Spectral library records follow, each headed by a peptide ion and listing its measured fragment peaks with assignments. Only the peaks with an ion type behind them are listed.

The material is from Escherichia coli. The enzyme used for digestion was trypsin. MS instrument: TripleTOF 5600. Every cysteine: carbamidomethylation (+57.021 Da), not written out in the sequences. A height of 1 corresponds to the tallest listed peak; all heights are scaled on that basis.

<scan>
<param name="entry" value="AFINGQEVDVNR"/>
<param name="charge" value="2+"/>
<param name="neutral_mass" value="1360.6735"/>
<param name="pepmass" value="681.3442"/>
<mz>120.083 175.122 191.117 219.112 289.165 388.226 413.219 446.246 572.297 602.325 614.293 672.328 672.831 731.374 743.322 841.431 842.401 859.444 916.437 1013.489 1030.514 1143.606</mz>
<rel>0.111 0.111 0.277 0.570 0.181 0.126 0.112 0.222 0.181 0.388 0.166 0.166 0.499 0.443 0.111 0.111 0.181 0.333 1.000 0.166 0.514 0.277</rel>
<label>"Imm-F" "y1" "a2" "b2" "y2" "y3" "int. INGQ" "b4" "y10²⁺" "y5" "b6-NH3" "precursor-H2O²⁺" "precursor-NH3²⁺" "y6" "b7-NH3" "b8-H2O" "b8-NH3" "b8" "y8" "y9-NH3" "y9" "y10"</label>
</scan>
Match confidence: confident, 99%

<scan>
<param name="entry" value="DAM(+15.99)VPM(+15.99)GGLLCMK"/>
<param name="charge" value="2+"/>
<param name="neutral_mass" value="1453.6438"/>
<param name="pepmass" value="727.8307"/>
<mz>316.098 334.104 405.181 433.179 438.184 511.745 551.261 634.802 718.838 778.410 861.436 904.394 925.429 1022.490 1121.570 1308.563 1454.661</mz>
<rel>0.080 0.689 0.101 0.201 0.086 0.080 0.106 0.060 0.086 0.101 0.061 0.061 0.101 1.000 0.101 0.046 0.463</rel>
<label>"b3-H2O" "b3" "a4" "b4" "y3" "y9²⁺" "y4" "y11²⁺" "precursor-H2O²⁺" "y7" "y8-CH4SO" "b9" "y8" "y9" "y10" "b12" "precursor"</label>
</scan>
Match confidence: confident, 99%